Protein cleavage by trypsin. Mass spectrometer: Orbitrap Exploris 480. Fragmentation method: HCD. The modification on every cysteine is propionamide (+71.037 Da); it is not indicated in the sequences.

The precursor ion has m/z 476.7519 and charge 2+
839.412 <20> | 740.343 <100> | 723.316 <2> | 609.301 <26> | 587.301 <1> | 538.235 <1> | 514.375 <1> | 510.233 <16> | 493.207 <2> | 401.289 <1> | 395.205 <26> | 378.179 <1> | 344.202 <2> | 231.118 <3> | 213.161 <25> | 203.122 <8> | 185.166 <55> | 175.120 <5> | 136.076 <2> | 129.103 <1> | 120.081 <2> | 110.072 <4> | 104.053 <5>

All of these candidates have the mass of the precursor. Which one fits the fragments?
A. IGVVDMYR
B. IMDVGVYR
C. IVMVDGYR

Option: C; peptide: IVMVDGYR.

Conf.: 99%
Explained peaks: {"175.12": "y(1)", "395.21": "y(3)", "510.23": "y(4)", "609.30": "y(5)", "740.34": "y(6)", "839.41": "y(7)", "213.16": "b(2)", "344.20": "b(3)", "378.18": "y(3)-NH3", "493.21": "y(4)-NH3", "723.32": "y(6)-NH3", "185.17": "a(2)", "203.12": "VM-CO internal", "231.12": "VM internal", "104.05": "Imm-M", "136.08": "Imm-Y"}